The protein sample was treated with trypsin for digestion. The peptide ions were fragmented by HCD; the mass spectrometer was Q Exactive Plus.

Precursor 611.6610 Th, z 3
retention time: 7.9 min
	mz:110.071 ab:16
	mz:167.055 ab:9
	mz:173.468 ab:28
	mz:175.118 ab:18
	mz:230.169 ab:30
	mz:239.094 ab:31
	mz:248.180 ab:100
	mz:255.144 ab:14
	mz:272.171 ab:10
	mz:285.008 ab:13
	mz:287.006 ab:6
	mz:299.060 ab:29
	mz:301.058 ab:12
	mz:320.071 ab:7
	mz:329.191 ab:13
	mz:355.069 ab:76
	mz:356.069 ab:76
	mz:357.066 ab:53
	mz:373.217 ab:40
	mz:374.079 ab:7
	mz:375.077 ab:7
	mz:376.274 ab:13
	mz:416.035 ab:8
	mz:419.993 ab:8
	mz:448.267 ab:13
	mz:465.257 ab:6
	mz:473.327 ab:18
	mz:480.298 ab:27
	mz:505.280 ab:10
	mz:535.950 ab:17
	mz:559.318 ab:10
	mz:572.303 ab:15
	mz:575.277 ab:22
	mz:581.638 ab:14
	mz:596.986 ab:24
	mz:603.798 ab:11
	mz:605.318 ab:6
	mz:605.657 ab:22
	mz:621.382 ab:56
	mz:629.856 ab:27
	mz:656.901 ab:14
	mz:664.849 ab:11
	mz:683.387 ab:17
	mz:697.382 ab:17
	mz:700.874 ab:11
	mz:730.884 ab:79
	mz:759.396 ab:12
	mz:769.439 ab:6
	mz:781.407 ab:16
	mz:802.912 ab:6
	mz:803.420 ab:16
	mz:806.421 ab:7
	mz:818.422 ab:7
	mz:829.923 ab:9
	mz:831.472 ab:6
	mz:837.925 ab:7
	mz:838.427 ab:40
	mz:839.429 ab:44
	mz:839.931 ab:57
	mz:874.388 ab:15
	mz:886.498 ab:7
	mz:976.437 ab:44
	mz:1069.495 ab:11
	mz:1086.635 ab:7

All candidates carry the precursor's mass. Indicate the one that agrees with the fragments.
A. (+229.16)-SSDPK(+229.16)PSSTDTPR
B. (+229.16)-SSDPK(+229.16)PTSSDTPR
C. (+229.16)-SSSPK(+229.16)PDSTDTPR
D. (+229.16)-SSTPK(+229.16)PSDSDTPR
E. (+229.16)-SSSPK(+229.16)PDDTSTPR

Best fit: D

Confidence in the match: firm, 99%
Peak assignments: {"730.884": "b10 2+", "373.217": "y3", "230.169": "whole tag", "480.298": "b5 2+", "629.856": "b8 2+", "605.657": "p-H2O 3+", "575.277": "y5", "175.118": "y1", "781.407": "b11 2+", "874.388": "y8", "255.144": "y2-NH3", "664.849": "y10 2+", "272.171": "y2", "505.280": "b3"}